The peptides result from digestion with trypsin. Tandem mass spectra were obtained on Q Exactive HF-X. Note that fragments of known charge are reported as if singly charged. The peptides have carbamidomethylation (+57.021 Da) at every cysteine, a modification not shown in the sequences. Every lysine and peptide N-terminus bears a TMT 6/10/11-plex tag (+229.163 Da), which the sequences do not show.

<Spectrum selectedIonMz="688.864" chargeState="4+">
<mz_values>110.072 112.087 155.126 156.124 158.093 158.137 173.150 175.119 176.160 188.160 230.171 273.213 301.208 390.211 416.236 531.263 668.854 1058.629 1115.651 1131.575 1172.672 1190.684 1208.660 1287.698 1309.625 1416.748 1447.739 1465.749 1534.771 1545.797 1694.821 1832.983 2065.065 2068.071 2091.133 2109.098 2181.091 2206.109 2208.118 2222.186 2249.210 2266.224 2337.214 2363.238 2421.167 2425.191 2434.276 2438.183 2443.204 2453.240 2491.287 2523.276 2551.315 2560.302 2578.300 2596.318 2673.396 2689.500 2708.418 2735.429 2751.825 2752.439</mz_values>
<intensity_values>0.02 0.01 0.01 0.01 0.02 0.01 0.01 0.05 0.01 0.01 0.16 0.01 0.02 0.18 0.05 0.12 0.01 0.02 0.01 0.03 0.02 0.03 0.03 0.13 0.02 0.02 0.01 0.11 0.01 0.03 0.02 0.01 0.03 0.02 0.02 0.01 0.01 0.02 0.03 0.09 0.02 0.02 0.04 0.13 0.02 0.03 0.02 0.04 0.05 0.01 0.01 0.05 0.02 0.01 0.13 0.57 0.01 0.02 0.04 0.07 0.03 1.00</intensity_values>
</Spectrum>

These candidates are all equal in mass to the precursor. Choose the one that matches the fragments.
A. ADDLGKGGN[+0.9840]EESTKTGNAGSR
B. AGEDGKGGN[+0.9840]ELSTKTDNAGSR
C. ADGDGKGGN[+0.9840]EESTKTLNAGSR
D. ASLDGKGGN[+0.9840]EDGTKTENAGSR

A - ADDLGKGGN[+0.9840]EESTKTGNAGSR.

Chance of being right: 99%
Peak labels: {"112.087": "R-NH3 immonium", "158.093": "y1-NH3", "175.119": "y1", "230.171": "intact tag", "273.213": "a1", "301.208": "b1", "390.211": "y4", "416.236": "b2", "531.263": "b3", "668.854": "y11^2", "1058.629": "b6", "1115.651": "b7", "1172.672": "b8", "1287.698": "b9", "1416.748": "b10", "1447.739": "y12-H2O", "1465.749": "y12", "1545.797": "b11", "1694.821": "y15", "2091.133": "b14", "2109.098": "y17", "2222.186": "y18", "2249.210": "b16", "2337.214": "y19", "2363.238": "b17", "2434.276": "b18", "2491.287": "b19", "2560.302": "b20-H2O", "2752.439": "prec"}